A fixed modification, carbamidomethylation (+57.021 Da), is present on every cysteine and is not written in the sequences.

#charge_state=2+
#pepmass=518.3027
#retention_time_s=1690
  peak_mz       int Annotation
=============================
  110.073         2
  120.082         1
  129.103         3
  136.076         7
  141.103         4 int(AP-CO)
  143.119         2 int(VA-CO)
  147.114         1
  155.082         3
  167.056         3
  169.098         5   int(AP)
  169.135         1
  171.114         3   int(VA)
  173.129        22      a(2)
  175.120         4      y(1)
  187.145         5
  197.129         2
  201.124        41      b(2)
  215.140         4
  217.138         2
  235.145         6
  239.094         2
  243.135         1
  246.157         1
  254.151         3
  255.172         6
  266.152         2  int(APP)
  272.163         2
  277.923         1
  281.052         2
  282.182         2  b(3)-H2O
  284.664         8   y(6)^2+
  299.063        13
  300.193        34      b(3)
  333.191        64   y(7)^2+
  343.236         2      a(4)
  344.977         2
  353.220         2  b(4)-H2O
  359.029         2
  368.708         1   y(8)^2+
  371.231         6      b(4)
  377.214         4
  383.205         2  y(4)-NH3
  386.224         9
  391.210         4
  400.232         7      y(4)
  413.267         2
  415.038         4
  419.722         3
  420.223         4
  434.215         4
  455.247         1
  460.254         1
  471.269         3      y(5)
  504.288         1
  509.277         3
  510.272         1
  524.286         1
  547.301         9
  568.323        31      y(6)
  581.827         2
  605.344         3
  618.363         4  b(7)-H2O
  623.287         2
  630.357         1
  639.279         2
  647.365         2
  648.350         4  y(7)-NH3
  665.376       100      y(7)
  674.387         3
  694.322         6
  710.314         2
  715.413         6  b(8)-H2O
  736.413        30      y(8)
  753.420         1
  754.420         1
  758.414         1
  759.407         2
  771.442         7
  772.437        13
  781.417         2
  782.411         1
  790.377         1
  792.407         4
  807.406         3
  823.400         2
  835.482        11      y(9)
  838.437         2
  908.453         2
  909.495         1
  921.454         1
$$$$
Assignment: SLVAPPAPAGR
P(correct): 0.99
Alternatives: nothing close
Modified residues: none
Theoretical neutral mass: 1034.5873 Da
Explained intensity: 67%
Bond coverage: 7 of 10
From protein: Photoreceptor-specific nuclear receptor (NR2E3, Q9Y5X4)
Species: Homo sapiens
Precursor neutral mass: 1034.591 Da

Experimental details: Organism of origin: Homo sapiens. Note that fragmentation was by HCD.